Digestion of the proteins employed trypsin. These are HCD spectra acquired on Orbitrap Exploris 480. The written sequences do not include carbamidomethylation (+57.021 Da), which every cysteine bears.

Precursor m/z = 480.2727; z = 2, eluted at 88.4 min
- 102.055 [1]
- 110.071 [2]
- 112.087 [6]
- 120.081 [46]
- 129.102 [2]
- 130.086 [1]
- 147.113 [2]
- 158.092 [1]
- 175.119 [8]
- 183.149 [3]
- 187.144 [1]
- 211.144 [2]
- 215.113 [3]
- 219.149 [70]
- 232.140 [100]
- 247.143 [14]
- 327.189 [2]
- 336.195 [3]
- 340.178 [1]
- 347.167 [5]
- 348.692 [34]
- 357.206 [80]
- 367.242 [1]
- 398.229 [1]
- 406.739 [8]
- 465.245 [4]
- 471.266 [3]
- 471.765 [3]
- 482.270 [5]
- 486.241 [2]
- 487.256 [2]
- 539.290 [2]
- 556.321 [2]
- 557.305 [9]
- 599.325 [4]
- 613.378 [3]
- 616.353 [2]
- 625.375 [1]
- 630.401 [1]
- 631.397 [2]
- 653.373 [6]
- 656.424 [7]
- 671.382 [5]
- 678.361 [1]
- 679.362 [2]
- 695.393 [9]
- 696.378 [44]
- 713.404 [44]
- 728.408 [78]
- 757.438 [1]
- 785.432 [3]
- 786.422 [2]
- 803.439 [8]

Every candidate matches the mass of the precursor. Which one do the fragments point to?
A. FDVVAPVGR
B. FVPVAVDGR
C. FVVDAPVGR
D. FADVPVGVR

Select B (FVPVAVDGR). Matched b and y ions by option: 5 for A, 11 for B, 8 for C and 3 for D.

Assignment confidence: 90%
Interpreted peaks: 175.119 (y1), 232.140 (y2), 347.167 (y3), 616.353 (y6), 713.404 (y7), 357.206 (y7²⁺), 406.739 (y8²⁺), 247.143 (b2), 613.378 (b6), 728.408 (b7), 785.432 (b8), 158.092 (y1-NH3), 215.113 (y2-NH3), 599.325 (y6-NH3), 695.393 (y7-H2O), 696.378 (y7-NH3), 348.692 (y7-NH3²⁺), 398.229 (y8-NH3²⁺), 219.149 (a2), 757.438 (a8), 471.266 (precursor-H2O²⁺), 471.765 (precursor-NH3²⁺), 482.270 (internal-PVAVD), 539.290 (internal-PVAVDG), 112.087 (imm. R-NH3), 120.081 (imm. F)